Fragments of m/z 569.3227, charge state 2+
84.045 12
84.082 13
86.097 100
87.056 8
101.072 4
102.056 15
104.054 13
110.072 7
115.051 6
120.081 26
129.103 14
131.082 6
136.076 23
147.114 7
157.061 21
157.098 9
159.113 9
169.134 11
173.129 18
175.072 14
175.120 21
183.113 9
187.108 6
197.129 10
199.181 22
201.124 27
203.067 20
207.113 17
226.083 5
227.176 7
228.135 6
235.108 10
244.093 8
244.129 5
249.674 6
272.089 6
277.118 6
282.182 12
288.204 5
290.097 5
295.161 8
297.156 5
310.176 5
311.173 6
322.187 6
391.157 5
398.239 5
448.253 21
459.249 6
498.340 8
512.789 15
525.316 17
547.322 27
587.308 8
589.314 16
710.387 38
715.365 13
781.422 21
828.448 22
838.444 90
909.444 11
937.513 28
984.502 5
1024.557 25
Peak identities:
| m/z | ion |
|---|---|
| 86.097 | immonium L/I |
| 129.103 | internal-VG-CO |
| 136.076 | immonium Y |
| 157.061 | internal-SS-H2O |
| 157.098 | internal-VG |
| 159.113 | internal-SV-CO |
| 173.129 | a2 |
| 175.072 | internal-SS |
| 175.120 | y1 |
| 183.113 | b2-H2O |
| 187.108 | internal-SV |
| 201.124 | b2 |
| 207.113 | internal-AY-CO |
| 228.135 | internal-VGA |
| 235.108 | internal-AY |
| 244.129 | internal-SVG |
| 282.182 | b3-H2O |
| 448.253 | y4 |
| 547.322 | y5 |
| 710.387 | y6 |
| 781.422 | y7 |
| 838.444 | y8 |
| 937.513 | y9 |
Sequence: LSVGAYVSSVR - 90%
Mods: none
Elemental formula: C50H84N14O16
Calculated monoisotopic mass: 1136.6190 Da
Intensity explained: 57%
Observed mass: 1136.631 Da
Stretches of unproven order: L1-S2, S8-V10
Probable second peptide in the scan: SDSFENPVLQQHFR (3+, m/z 568.61): b2 203.067, b3 290.097, y2 322.187, y3 459.249, y4 587.308, y5 715.365, y6 828.448

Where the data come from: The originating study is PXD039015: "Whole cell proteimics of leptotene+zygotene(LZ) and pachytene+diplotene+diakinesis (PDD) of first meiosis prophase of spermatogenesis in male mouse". The specimen is from Mus musculus. Cleavage enzyme: trypsin. Setup: Q Exactive Plus, HCD.